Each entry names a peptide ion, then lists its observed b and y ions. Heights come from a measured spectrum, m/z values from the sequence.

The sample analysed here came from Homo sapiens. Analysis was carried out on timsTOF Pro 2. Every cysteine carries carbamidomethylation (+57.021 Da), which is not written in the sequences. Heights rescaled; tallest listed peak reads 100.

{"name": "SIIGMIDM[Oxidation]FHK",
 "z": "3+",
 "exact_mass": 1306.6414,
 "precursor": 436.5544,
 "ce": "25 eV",
 "mz": [403.697,431.240,497.728,693.302,806.387,937.427,994.448],
 "intensity": [76,65,100,83,40,10,49],
 "annotation": ["y6^2","y3","y8^2","y5","y6","y7","y8"]}

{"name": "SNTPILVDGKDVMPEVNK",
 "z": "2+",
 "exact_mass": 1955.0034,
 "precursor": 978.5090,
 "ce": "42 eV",
 "mz": [303.130,513.267,586.320,626.351,717.360,725.419,840.446,931.455,1116.572,1231.599,1239.658,1330.667,1370.698,1556.835],
 "intensity": [39,40,23,72,100,11,47,11,57,22,50,48,58,21],
 "annotation": ["b3","b5","y5","b6","y6","b7","b8","y8","y10","y11","b12","y12","b13","y14"]}

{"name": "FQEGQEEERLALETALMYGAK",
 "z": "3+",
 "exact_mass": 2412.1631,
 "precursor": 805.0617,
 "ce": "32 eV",
 "mz": [276.134,405.177,427.726,438.235,569.275,590.257,623.789,659.307,682.359,715.849,719.299,753.396,780.370,783.421,830.894,854.444,912.464,976.493,983.487,1005.004,1069.525,1070.007,1096.571,1098.518,1134.036],
 "intensity": [39,35,68,18,54,21,40,70,49,100,46,19,17,46,44,14,34,23,38,31,46,36,48,9,50],
 "annotation": ["b2","b3","y8^2","y4","y5","b5","b10^2","b11^2","y6","b12^2","b6","y7","b13^2","y14^2","b14^2","y8","y16^2","y17^2","y9","y18^2","y19^2","b18^2","y10","b19^2","b20^2"]}

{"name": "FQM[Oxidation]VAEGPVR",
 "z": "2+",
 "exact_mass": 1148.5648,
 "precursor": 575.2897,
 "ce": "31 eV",
 "mz": [276.134,423.170,428.262,522.238,557.304,593.275,628.341,727.410,874.445,975.460,1002.504],
 "intensity": [47,66,38,24,7,48,60,100,42,15,17],
 "annotation": ["b2","b3","y4","b4","y5","b5","y6","y7","y8","b9","y9"]}

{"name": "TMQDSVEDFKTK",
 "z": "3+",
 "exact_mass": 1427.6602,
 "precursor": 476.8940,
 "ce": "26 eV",
 "mz": [319.679,376.255,433.735,477.251,523.324,563.213,598.793,638.351,664.314,767.393,866.462,953.494,1068.521],
 "intensity": [23,62,92,81,86,20,18,91,37,100,41,33,38],
 "annotation": ["y5^2","y3","y7^2","y8^2","y4","b5","y10^2","y5","y11^2","y6","y7","y8","y9"]}

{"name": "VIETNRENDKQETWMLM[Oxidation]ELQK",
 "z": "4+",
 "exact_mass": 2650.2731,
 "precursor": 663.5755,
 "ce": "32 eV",
 "mz": [388.255,517.298,664.333,664.334,713.394,777.417,779.379,872.418,905.429,908.458,1071.506,1094.537,1324.628,1327.660,1452.686],
 "intensity": [90,58,53,76,37,51,100,73,65,37,57,66,11,53,43],
 "annotation": ["y3","y4","y5","b11^2","b6","y6","b13^2","b14^2","y14^2","y7","b9","y8","y10","b11","y11"]}

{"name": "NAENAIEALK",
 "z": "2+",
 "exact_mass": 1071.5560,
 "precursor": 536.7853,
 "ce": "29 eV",
 "mz": [260.197,315.130,331.234,429.173,460.277,500.210,573.361,613.294,644.398,742.337,758.441,813.374,887.483,926.458,958.520],
 "intensity": [8,7,5,6,8,10,41,3,43,3,100,3,92,2,7],
 "annotation": ["y2","b3","y3","b4","y4","b5","y5","b6","y6","b7","y7","b8","y8","b9","y9"]}

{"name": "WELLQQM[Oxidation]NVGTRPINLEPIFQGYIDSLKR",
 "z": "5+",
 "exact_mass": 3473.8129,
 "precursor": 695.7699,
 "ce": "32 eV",
 "mz": [429.213,503.330,613.830,618.357,670.356,718.898,731.441,798.414,898.959,945.450,951.526,953.525,1002.052,1020.023,1059.493,1079.584,1226.653,1339.737],
 "intensity": [38,35,43,27,17,100,76,43,49,43,35,43,59,49,17,74,61,17],
 "annotation": ["b3","y4","y10^2","y5","b5","y12^2","y6","b6","b15^2","b7","y8","y16^2","y17^2","b17^2","b8","y9","y10","y11"]}

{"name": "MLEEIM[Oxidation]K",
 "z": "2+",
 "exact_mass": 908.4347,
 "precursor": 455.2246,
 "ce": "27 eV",
 "mz": [294.148,374.174,407.232,503.217,536.275,665.317,778.401],
 "intensity": [94,16,28,7,51,100,97],
 "annotation": ["y2","b3","y3","b4","y4","y5","y6"]}

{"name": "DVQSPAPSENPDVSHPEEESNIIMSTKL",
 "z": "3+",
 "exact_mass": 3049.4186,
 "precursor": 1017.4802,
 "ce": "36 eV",
 "mz": [343.161,430.193,598.283,919.528,1178.552,1227.079,1262.597,1311.124,1354.640,1418.669],
 "intensity": [30,100,28,24,21,79,57,25,62,75],
 "annotation": ["b3","b4","b6","y8","y21^2","y22^2","y23^2","y24^2","y25^2","y26^2"]}